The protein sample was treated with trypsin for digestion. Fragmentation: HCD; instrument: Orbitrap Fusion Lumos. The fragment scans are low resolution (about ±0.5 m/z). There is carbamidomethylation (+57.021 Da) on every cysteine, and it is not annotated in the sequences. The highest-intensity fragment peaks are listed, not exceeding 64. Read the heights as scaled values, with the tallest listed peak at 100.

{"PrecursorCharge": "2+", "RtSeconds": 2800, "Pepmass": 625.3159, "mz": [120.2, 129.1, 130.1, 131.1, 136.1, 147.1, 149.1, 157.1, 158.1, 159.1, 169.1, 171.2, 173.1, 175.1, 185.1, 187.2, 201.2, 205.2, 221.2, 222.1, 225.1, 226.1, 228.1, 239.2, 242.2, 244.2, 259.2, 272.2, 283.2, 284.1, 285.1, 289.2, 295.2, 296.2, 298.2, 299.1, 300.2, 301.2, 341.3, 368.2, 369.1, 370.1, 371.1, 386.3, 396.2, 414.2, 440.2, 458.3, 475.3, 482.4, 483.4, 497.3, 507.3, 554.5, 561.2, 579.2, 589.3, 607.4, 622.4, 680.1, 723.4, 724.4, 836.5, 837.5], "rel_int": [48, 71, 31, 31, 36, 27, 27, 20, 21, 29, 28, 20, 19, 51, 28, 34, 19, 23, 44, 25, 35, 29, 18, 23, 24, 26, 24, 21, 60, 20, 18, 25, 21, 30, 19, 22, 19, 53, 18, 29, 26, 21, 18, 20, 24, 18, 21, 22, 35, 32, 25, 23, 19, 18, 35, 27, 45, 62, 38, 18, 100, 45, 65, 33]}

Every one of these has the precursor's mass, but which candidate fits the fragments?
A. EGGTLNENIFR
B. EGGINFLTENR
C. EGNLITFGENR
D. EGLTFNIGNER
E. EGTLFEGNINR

C. In terms of matched b and y ions, the counts are 6 for A, 5 for B, 10 for C, 6 for D and 4 for E.

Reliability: 0.99
Identified fragments: 723.4 is y6, 836.5 is y7, 283.2 is b3-H2O, 301.2 is b3, 175.1 is y1, 120.2 is immonium F, 724.4 is y6 isotope, 622.4 is y5, 475.3 is y4 or y8++, 187.2 is b2, 837.5 is y7 isotope, 159.1 is a2, 169.1 is b2-H2O, 289.2 is y2, 396.2 is b4-H2O, 157.1 is y1-H2O, 386.3 is a4, 414.2 is b4